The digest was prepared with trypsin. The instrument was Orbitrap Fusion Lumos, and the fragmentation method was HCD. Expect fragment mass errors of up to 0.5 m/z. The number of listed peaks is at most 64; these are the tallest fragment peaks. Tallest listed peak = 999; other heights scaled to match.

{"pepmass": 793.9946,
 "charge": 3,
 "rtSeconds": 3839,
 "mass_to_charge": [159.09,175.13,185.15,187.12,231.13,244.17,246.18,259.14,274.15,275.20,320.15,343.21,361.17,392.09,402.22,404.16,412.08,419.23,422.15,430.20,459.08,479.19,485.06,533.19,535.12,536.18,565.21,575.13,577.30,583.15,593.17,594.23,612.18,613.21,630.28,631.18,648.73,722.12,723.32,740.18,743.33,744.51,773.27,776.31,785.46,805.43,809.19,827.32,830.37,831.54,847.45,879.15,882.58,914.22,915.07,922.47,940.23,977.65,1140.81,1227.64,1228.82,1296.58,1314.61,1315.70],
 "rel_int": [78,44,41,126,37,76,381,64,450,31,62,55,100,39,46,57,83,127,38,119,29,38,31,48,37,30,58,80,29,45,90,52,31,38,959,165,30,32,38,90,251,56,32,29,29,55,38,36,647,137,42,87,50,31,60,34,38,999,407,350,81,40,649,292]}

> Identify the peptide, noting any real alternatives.
EEYMAFMNDFLEHEWGGM(+15.99)K
P(correct): 0.95

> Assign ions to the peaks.
mz,ion
159.09,immonium W
231.13,a2
259.14,b2
404.16,b3-H2O
422.15,b3
535.12,b4-H2O
577.30,y5-NH3
723.32,y6
740.18,y12++
743.33,a6
805.43,y13++
879.15,y14++

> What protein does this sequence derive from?
Ras GTPase-activating protein nGAP (RASAL2, Q9UJF2, Homo sapiens), residues 527 to 545.

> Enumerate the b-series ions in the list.
b2 and b3.

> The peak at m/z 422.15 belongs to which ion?
Ion: b3. m/z: 422.15. Corresponds to the first 3 residues (EEY), charge 1+.